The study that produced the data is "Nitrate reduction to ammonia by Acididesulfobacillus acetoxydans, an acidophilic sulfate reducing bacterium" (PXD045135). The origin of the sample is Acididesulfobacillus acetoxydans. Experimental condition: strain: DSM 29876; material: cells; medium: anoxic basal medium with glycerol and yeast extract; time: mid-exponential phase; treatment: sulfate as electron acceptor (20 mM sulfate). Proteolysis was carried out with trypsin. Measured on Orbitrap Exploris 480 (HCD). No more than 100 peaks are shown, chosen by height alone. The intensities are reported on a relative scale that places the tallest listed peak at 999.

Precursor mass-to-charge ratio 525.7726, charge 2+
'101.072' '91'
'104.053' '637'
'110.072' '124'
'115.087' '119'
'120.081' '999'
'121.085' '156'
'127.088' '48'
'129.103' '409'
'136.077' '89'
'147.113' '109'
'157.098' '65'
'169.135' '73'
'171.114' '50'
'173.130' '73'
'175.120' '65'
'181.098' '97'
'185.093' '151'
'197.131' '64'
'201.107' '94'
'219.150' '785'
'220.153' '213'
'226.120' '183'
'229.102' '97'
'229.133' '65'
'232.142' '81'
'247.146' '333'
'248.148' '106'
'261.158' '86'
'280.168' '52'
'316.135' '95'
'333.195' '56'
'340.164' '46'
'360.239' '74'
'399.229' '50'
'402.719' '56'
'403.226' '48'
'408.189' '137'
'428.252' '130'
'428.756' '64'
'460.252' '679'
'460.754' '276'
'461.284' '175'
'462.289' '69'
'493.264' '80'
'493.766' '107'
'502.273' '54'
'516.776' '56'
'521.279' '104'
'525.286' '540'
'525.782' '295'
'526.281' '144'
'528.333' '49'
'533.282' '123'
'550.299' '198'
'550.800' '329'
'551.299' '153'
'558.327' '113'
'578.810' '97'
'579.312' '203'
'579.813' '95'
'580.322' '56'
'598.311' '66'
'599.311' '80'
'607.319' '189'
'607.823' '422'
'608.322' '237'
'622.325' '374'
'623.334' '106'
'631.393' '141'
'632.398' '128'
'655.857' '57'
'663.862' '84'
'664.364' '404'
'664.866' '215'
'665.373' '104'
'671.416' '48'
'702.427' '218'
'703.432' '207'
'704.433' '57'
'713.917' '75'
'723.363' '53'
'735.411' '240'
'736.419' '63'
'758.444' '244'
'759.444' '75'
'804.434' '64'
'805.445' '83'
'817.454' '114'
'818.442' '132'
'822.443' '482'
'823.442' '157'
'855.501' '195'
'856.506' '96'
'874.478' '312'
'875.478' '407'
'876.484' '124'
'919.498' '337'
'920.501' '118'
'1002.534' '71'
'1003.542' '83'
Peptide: MPSITLM[Oxidation]NK, probability 99%
Elemental formula: C44H79N11O14S2
Calculated monoisotopic mass: 1049.5249 Da
Bond coverage: 8 of 8
Protein: RNAP delta factor (DEACI_0385, A0A8S0W1R3)
Taxon: Acididesulfobacillus acetoxydans
Precursor neutral mass: 1049.531 Da
Residues whose order the peaks leave open: none
Peak labels:
147.113 → y1 +K
261.158 → y2 +N
408.189 → y3 +M[Oxidation]
521.279 → y4 +L
622.325 → y5 +T
735.411 → y6 +I
822.443 → y7 +S
919.498 → y8 +P
460.252 → y8^2+
229.102 → b2 +MP
316.135 → b3 +S
129.103 → y1-H2O
558.327 → y5-CH4SO
671.416 → y6-CH4SO
758.444 → y7-CH4SO
804.434 → y7-H2O
402.719 → y7-H2O^2+
855.501 → y8-CH4SO
428.252 → y8-CH4SO^2+
201.107 → a2
399.229 → int. PSIT
104.053 → imm M
428.756 → y8-CH4SO^2+ isotope
460.754 → y8^2+ isotope
623.334 → y5 isotope
736.419 → y6 isotope
759.444 → y7-CH4SO isotope
823.442 → y7 isotope
856.506 → y8-CH4SO isotope
920.501 → y8 isotope